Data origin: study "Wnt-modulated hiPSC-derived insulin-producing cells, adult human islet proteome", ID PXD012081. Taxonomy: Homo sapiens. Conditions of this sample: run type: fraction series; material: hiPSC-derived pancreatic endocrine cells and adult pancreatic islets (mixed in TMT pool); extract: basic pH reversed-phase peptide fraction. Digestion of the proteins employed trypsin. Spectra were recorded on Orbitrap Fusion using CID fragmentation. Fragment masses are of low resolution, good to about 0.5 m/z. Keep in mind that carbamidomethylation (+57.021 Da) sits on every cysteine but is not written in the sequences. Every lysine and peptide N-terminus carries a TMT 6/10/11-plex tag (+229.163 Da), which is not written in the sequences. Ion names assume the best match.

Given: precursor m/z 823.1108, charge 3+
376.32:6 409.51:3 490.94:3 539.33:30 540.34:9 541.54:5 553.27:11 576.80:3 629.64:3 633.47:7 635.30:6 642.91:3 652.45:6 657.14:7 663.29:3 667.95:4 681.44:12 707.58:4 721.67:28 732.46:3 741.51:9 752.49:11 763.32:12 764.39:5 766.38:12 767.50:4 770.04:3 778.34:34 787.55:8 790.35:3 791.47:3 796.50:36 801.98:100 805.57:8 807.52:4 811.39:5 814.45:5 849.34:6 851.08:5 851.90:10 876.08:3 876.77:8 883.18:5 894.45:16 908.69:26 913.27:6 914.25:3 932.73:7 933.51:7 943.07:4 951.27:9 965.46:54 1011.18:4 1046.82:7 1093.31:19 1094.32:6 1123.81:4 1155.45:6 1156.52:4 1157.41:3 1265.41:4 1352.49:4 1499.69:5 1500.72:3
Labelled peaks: 376.32 y1 +K; 539.33 y2 +Y; 652.45 y3 +I; 766.38 y4 +N; 490.94 b4^2+; 576.80 b6^2+ +TA; 657.14 b7^2+ +C; 721.67 b8^2+ +E; 778.34 b9^2+ +L; 851.90 b10^2+ +M(+15.99); 908.69 b11^2+ +N; 965.46 b12^2+ +I; 1046.82 b13^2+ +Y; 540.34 y2 M+1; 767.50 y4 M+1
Likeliest peptide: TKEYTACELM(+15.99)NIYK
Estimated probability: 99%
Modified residues: oxidation on M10
Theoretical neutral mass: 2466.3107 Da
Explained intensity: 36%
Backbone bonds with an ion: 9 of 13
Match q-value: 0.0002
Neutral mass: 2466.311 Da